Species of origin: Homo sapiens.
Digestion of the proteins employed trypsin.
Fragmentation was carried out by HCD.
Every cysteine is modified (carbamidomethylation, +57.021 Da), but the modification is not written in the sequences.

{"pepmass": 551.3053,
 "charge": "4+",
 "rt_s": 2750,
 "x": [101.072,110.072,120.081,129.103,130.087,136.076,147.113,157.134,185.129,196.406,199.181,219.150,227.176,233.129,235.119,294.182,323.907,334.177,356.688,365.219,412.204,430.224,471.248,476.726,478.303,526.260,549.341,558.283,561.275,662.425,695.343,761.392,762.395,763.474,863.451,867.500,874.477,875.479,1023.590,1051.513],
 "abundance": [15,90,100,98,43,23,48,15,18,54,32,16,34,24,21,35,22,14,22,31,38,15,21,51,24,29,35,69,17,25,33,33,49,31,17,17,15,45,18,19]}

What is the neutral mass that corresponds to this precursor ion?
2201.192 Da, obtained as 4 × (m/z − 1.00728).

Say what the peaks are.
Q immonium (101.072); H immonium (110.072); F immonium (120.081); y1-H2O (129.103); y1-NH3 (130.087); Y immonium (136.076); y1 (147.113); int. LA-CO (157.134); int. LA (185.129); y2 (294.182); y3 (365.219); b6^2 (412.204); b3 (430.224); b7^2 (476.726); y4 (478.303); b8^2 (526.260); y5 (549.341); b4 (558.283); y6 (662.425); b5 (695.343); y7 (763.474); y9 (1023.590); b8 (1051.513)

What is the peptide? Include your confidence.
RCLQHQEVKPYTLALAFK
Posterior probability: 0.99

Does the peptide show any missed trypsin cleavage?
1 missed, following R1.

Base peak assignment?
The identity of the m/z 120.081 peak is F immonium: the immonium ion of phenylalanine.

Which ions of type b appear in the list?
b3, b4, b5, b6, b7 and b8.

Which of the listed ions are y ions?
y1, y2, y3, y4, y5, y6, y7 and y9.